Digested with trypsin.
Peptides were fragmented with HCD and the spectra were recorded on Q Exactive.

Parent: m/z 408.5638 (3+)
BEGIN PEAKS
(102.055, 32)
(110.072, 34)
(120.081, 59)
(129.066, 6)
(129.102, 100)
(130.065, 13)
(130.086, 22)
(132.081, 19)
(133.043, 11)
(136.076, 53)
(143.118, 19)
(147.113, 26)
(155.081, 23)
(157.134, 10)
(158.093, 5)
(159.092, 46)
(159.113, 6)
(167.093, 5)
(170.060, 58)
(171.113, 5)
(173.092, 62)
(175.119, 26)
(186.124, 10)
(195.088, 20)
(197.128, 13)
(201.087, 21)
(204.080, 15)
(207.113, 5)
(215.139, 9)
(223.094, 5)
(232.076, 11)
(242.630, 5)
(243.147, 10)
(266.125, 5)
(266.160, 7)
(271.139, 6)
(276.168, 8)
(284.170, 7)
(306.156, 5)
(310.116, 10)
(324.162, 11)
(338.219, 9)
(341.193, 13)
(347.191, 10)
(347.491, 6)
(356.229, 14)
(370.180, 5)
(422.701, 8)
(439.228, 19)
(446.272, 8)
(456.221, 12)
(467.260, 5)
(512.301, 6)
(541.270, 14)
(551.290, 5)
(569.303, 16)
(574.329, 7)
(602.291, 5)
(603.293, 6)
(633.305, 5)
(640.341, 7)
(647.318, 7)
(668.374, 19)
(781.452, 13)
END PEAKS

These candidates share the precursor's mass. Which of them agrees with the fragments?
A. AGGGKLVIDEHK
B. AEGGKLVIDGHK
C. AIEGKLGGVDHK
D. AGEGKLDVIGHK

The peptide is AEGGKLVIDGHK (B). Matched b and y ions by option: 4 for A, 9 for B, 2 for C and 6 for D.

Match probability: 99%
Peaks accounted for: 147.113 [y1], 284.170 [y2], 341.193 [y3], 456.221 [y4], 569.303 [y5], 668.374 [y6], 781.452 [y7], 512.301 [y10++], 201.087 [b2], 129.102 [y1-H2O], 130.086 [y1-NH3], 266.160 [y2-H2O], 551.290 [y5-H2O], 446.272 [y8-H2O++], 173.092 [a2], 243.147 [internal GGK], 310.116 [internal DGH], 356.229 [internal GGKL], 102.055 [imm E], 110.072 [imm H]